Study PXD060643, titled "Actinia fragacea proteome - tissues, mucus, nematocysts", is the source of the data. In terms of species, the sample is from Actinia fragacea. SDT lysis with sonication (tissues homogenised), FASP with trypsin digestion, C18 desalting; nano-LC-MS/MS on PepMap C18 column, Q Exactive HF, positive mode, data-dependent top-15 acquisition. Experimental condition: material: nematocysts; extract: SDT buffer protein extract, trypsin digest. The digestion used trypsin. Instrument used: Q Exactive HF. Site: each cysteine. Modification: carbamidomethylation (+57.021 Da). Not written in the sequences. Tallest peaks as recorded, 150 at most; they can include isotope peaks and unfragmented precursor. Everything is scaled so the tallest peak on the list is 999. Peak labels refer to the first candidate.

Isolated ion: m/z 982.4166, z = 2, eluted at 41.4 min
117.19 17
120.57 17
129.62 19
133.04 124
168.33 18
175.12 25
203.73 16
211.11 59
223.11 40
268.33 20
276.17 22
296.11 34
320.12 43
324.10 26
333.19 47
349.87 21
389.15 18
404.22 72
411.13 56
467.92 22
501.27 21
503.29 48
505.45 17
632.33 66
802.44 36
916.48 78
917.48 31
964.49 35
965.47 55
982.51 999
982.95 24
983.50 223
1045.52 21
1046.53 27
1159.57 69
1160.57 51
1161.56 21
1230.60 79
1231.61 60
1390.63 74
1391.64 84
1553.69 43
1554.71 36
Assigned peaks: 133.04 C(cam) immonium, 1391.64 y13 iso1, 1230.60 y12, 916.48 y9, 1390.63 y13, 404.22 y4, 1159.57 y11, 632.33 y6, 1231.61 y12 iso1, 411.13 b3, 1160.57 y11 iso1, 503.29 y5, 333.19 y3, 1553.69 y14, 223.11 a2, 802.44 y8, 296.11 int(YC-CO), 917.48 y9 iso1, 1046.53 y10 iso1, 324.10 int(YC), 175.12 y1, 276.17 y2, 1161.56 y11 iso2, 1045.52 y10
Call: SYCYCANENGIEVAGTR (very high)
Molecular formula: C80H122N24O30S2
Calculated mass: 1962.8200 Da
Explained intensity: 42%
Backbone bonds with an ion: 13 of 16
Order taken from the database: S1-C3, G10-I11